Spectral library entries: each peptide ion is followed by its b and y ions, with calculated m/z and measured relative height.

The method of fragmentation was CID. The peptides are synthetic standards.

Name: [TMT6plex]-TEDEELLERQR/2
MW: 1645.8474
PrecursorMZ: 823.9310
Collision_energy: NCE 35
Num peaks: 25
303.178 8 y2
331.218 5 b1
407.748 2 y6 2+
459.279 19 y3
460.260 17 b2
472.270 3 y7 2+
536.791 14 y8 2+
575.287 100 b3
588.321 5 y4
594.304 8 y9 2+
658.826 15 y10 2+
672.846 10 b9 2+
701.405 4 y5
704.330 23 b4
736.875 20 b10 2+
833.373 14 b5
943.532 14 y7
946.457 7 b6
1059.541 6 b7
1072.575 57 y8
1187.601 13 y9
1188.583 32 b8
1316.644 1 y10
1344.684 5 b9
1472.743 11 b10

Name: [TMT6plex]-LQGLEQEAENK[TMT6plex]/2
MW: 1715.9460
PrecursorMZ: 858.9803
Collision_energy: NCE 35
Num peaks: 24
343.254 55 b1
376.276 39 y1
410.224 1 y5 2+
471.313 57 b2
474.253 3 y6 2+
490.319 75 y2
528.334 45 b3
538.775 1 y7 2+
619.361 35 y3
641.418 53 b4
687.857 19 y10 2+
690.398 100 y4
770.461 97 b5
819.441 46 y5
898.520 45 b6
947.500 60 y6
1027.562 82 b7
1076.542 60 y7
1098.599 34 b8
1189.626 18 y8
1227.642 62 b9
1246.648 78 y9
1341.685 30 b10
1374.706 33 y10

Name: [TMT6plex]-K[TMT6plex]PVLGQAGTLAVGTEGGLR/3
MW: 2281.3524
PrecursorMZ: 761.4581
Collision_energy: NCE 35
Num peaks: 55
288.203 2 y2
294.218 8 b1 2+
316.672 3 y6 2+
342.744 4 b2 2+
345.224 3 y3
392.278 13 b3 2+
394.717 4 y8 2+
402.246 18 y4
430.235 5 y9 2+
448.820 20 b4 2+
477.331 18 b5 2+
486.777 3 y10 2+
531.289 7 y5
537.301 1 y11 2+
541.360 80 b6 2+
565.812 3 y12 2+
576.879 69 b7 2+
587.428 26 b1
601.330 3 y13 2+
605.390 41 b8 2+
632.336 20 y6
655.913 80 b9 2+
665.360 5 y14 2+
684.481 4 b2
689.358 71 y7
712.456 100 b10 2+
747.974 80 b11 2+
750.412 15 y16 2+
783.549 7 b3
788.426 57 y8
797.508 53 b12 2+
799.947 2 y17 2+
826.019 23 b13 2+
848.473 5 y18 2+
859.463 73 y9
876.543 12 b14 2+
896.633 14 b4
941.064 11 b15 2+
953.655 19 b5
969.575 5 b16 2+
972.547 26 y10
998.086 6 b17 2+
1054.628 12 b18 2+
1073.595 19 y11
1081.713 6 b6
1130.616 32 y12
1152.750 5 b7
1201.654 14 y13
1209.772 1 b8
1310.820 4 b9
1329.712 1 y14
1386.734 13 y15
1494.941 1 b11
1499.818 2 y16
1695.939 2 y18

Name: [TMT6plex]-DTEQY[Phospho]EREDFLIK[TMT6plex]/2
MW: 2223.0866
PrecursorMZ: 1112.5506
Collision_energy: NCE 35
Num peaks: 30
345.197 6 b1
376.276 20 y1
446.245 2 b2
489.360 6 y2
575.287 9 b3
602.444 4 y3
703.346 5 b4
738.298 2 b9 2+
749.512 62 y4
811.832 2 b10 2+
825.411 2 y10 2+
864.539 11 y5
868.374 6 b11 2+
889.932 1 y11 2+
924.916 8 b12 2+
940.456 100 y12 2+
946.376 4 b5
993.582 7 y6
1075.418 16 b6
1149.683 13 y7
1231.519 2 b7
1278.725 4 y8
1360.562 6 b8
1475.589 36 b9
1521.755 1 y9
1622.657 4 b10
1649.814 2 y10
1735.741 5 b11
1848.825 13 b12
1879.904 9 y12

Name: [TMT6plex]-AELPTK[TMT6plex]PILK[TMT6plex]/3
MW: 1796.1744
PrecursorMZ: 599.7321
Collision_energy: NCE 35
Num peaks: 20
188.642 2 y1 2+
301.207 9 b1
376.276 24 y1
430.250 39 b2
489.360 24 y2
528.881 15 y5 2+
543.334 42 b3
549.850 100 b6 2+
579.405 7 y6 2+
627.931 85 y7 2+
640.387 16 b4
654.918 30 b8 2+
684.473 56 y8 2+
699.497 96 y4
711.460 29 b9 2+
741.434 7 b5
748.994 25 y9 2+
1056.755 2 y5
1098.692 6 b6
1254.855 2 y7

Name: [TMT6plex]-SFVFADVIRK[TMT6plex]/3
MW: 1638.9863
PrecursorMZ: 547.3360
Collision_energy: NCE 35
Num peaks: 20
188.642 2 y1 2+
317.202 3 b1
323.234 2 y3 2+
372.768 100 y4 2+
376.276 26 y1
430.282 3 y5 2+
464.271 5 b2
465.800 2 y6 2+
532.377 2 y2
539.335 6 y7 2+
563.339 14 b3
588.869 6 y8 2+
632.866 9 b9 2+
662.403 12 y9 2+
710.407 8 b4
744.529 11 y4
781.445 4 b5
896.472 54 b6
995.540 5 b7
1077.662 1 y7

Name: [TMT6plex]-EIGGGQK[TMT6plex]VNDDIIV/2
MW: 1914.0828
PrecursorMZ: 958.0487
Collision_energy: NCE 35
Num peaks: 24
359.213 4 b1
472.297 4 b2
529.318 2 b3
564.843 7 b7 2+
586.340 3 b4
614.377 8 b8 2+
643.361 1 b5
665.382 1 y10 2+
693.893 2 y11 2+
722.404 2 y12 2+
771.420 4 b6
778.946 3 y13 2+
786.425 53 b11 2+
787.420 13 y7
842.967 100 b12 2+
899.509 2 b13 2+
1128.678 2 b7
1144.677 1 y8
1227.746 2 b8
1341.789 1 b9
1386.779 1 y11
1443.800 2 y12
1556.885 1 y13
1571.843 1 b11

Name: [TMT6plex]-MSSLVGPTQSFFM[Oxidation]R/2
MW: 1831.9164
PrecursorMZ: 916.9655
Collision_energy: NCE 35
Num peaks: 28
361.211 15 b1
448.243 12 b2
469.223 2 y3
515.245 1 y8 2+
535.275 22 b3
543.755 6 y9 2+
593.290 2 y10 2+
616.291 2 y4
648.359 63 b4
649.832 3 y11 2+
703.323 6 y5
747.427 100 b5
804.449 36 b6
831.382 5 y6
901.501 13 b7
932.429 1 y7
1002.549 6 b8
1029.482 17 y8
1086.504 60 y9
1130.608 9 b9
1185.572 19 y10
1217.640 6 b10
1298.656 6 y11
1364.708 8 b11
1385.688 4 y12
1472.720 9 y13
1511.777 3 b12
1658.812 3 b13

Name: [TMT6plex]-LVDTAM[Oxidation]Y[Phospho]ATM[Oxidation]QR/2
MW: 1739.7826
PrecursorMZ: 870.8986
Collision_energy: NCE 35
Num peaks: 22
303.178 3 y2
343.254 19 b1
433.167 1 y6 2+
442.323 19 b2
450.213 3 y3
551.261 4 y4
557.350 100 b3
622.298 3 y5
658.397 11 b4
699.775 3 y11 2+
729.434 13 b5
876.470 3 b6
1012.363 6 y7
1083.400 6 y8
1119.500 4 b7
1184.448 46 y9
1190.537 5 b8
1291.584 3 b9
1299.474 10 y10
1398.543 7 y11
1438.620 3 b10
1566.678 5 b11